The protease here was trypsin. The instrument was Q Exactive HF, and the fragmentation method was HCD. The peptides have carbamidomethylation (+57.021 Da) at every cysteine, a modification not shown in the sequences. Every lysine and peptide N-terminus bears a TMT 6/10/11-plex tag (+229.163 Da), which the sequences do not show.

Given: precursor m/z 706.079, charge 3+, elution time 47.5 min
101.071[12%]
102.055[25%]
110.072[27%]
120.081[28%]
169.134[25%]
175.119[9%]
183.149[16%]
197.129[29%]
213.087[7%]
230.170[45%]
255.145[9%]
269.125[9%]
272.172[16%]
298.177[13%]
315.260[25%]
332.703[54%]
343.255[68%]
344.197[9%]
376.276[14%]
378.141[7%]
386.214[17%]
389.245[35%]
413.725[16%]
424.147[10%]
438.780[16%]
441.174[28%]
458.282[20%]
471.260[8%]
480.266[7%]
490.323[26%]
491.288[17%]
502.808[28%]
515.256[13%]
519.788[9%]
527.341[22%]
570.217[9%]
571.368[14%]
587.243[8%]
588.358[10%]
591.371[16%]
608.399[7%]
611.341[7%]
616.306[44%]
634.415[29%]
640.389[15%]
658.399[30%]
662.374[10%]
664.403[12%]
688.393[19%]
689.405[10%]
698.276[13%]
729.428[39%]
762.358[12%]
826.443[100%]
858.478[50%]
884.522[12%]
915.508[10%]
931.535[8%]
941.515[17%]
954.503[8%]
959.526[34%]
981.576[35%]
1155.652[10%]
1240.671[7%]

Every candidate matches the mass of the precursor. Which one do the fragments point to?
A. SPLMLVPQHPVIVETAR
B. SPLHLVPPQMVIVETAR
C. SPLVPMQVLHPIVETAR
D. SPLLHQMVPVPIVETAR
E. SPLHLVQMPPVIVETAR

E, namely SPLHLVQMPPVIVETAR.

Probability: 98%
Fragment matches: b4++ = 332.703 | intact tag = 230.170 | y9 = 981.576 | b5++ = 389.245 | b7++ = 502.808 | immonium H = 110.072 | immonium E = 102.055 | b3 = 527.341 | y9++ = 491.288 | b6++ = 438.780 | y8 = 884.522 | immonium Q = 101.071 | b4 = 664.403 | y1 = 175.119 | y11 = 1240.671